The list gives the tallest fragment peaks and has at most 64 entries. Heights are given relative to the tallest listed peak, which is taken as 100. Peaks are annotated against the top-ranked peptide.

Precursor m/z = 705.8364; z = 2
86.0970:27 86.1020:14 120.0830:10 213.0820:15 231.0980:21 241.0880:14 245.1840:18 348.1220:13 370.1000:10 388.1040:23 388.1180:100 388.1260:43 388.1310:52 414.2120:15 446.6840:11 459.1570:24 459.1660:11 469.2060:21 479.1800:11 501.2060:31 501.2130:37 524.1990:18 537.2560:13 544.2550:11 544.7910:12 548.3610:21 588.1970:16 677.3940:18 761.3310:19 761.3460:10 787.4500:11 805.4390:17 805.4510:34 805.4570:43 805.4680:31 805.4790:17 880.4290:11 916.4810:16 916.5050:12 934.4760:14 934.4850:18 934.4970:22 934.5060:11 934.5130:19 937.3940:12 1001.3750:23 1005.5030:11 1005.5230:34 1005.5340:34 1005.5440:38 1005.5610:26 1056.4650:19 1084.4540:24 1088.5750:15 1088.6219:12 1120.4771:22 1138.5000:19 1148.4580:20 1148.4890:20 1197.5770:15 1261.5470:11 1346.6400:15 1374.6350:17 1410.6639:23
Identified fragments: 245.1840 y2 +LL, 548.3610 y4 +RF, 677.3940 y5 +E, 805.4570 y6 +Q, 934.4970 y7 +E, 1005.5340 y8 +A, 787.4500 y6-H2O, 916.4810 y7-H2O, 1088.5750 y9-CH4SO, 388.1180 b3-H2O, 459.1570 b4-H2O, 588.1970 b5-H2O, 501.2060 b8-H2O^2, 1148.4580 b9-H2O, 1261.5470 b10-H2O, 231.0980 a2, 348.1220 EM[Oxidation]A internal, 414.2120 QER internal, 86.0970 Imm-L/I, 120.0830 Imm-F
Proposed peptide: EEM[Oxidation]AEQERFLL
ID confidence: 99%
Could also be: none close
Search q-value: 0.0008
Source protein: Nuclear pore complex protein Nup133 (NUP133, Q8WUM0)
Position in protein: 993-1003
Neutral mass: 1409.658 Da
Stretches of unproven order: E1-M3, R8-F9

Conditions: Organism: Homo sapiens. Sample conditions: strain: LCL 721.220; material: B-lymphoblast cell line; genotype: HLA-B*44:05 with tapasin; extract: MHC class I immunoaffinity purified peptides, acid eluted; fraction: 4. Digestion enzyme: none used. Instrument used: TripleTOF 5600.